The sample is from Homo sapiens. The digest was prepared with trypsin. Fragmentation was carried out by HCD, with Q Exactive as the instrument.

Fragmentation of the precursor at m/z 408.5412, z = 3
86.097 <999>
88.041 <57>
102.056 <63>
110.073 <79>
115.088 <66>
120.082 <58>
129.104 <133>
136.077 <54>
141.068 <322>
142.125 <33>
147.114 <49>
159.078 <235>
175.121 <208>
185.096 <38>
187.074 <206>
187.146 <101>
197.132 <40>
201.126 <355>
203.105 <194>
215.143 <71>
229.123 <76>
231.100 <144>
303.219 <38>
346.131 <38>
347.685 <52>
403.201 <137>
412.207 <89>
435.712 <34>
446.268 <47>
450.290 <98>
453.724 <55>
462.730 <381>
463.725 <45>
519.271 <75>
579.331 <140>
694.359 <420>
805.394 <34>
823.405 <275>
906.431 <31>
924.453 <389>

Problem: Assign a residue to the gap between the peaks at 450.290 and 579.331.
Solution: Difference 129.041, in line with glutamate (E) (residue mass 129.043).

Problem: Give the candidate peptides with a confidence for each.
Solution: ADITEDEFKR
Posterior probability: 0.99

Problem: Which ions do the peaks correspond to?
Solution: y1 = 175.121, y2 = 303.219, y3 = 450.290, y4 = 579.331, y5 = 694.359, y5 2+ = 347.685, y6 = 823.405, y6 2+ = 412.207, y7 = 924.453, y7 2+ = 462.730, y8 2+ = 519.271, b2 = 187.074, y6-H2O = 805.394, y6-H2O 2+ = 403.201, y7-H2O 2+ = 453.724, a2 = 159.078, internal-IT-CO = 187.146, internal-IT-H2O = 197.132, internal-DI-CO = 201.126, internal-TE-CO = 203.105, internal-IT = 215.143, internal-DI = 229.123, internal-TE = 231.100, internal-TED = 346.131, immonium L/I = 86.097, immonium D = 88.041, immonium E = 102.056, immonium F = 120.082

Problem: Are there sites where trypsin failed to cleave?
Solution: 1, on the C-terminal side of K9.

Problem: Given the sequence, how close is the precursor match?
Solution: With a calculated m/z of 408.5349, the error comes to +15.3 ppm.